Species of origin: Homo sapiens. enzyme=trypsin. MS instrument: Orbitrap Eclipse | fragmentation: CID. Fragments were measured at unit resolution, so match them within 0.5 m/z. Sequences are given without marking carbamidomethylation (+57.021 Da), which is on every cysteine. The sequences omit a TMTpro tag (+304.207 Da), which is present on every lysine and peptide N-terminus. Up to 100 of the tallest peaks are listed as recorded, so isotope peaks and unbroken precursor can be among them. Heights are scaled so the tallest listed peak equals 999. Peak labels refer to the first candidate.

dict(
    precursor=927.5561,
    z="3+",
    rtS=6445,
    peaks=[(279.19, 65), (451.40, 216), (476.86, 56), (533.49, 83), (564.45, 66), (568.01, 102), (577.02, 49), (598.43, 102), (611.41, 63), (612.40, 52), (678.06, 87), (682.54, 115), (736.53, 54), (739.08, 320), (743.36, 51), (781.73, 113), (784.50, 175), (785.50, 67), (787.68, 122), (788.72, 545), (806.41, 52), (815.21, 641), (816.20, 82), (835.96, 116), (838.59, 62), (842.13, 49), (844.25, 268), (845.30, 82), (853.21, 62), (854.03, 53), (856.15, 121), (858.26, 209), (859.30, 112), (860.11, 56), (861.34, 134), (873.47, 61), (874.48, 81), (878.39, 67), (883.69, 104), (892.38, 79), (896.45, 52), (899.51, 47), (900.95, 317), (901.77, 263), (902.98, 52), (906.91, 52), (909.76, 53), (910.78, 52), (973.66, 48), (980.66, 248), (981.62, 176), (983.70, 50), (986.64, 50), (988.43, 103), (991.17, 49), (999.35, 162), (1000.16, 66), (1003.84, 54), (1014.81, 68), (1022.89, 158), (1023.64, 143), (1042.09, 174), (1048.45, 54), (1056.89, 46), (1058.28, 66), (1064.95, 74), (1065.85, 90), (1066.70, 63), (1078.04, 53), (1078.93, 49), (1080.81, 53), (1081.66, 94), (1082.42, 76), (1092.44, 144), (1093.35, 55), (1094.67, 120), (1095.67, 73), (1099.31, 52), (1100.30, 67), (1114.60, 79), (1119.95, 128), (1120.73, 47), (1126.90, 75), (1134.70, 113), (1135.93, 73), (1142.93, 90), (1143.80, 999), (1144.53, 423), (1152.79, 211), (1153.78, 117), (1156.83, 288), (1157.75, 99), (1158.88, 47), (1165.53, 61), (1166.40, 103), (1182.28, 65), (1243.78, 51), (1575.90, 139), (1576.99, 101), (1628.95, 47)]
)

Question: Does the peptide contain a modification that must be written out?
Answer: No, none.

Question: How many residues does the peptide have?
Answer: It contains 19 residues.

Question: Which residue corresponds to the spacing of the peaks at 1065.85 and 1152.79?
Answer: A gap of 86.94 fits serine (S), residue mass 87.03.

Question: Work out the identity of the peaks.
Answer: y1 = 451.40 | b6(2+) = 476.86 | b7(2+) = 533.49 | b8(2+) = 577.02 | y2 = 598.43 | y3 = 784.50 | y3 13C = 785.50 | b12(2+) = 787.68 | y11(2+) = 815.21 | b5 = 838.59 | b13(2+) = 844.25 | y4 = 883.69 | b14(2+) = 900.95 | y5 = 980.66 | y5 13C = 981.62 | b16(2+) = 999.35 | b7 = 1065.85 | b7 13C = 1066.70 | b17(2+) = 1092.44 | y6 = 1094.67 | y6 13C = 1095.67 | b8-H2O = 1134.70 | b8 = 1152.79 | b18-H2O(2+) = 1156.83 | y11 = 1628.95

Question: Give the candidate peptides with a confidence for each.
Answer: VAHILNISPPLNLNPVWFK (99%)

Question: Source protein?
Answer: Hydroxysteroid dehydrogenase-like protein 2 (HSDL2, Q6YN16), residues 145 to 163.

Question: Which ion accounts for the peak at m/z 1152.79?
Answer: m/z 1152.79 is assigned as b8, that is, the first 8 residues (VAHILNIS), charge 1+.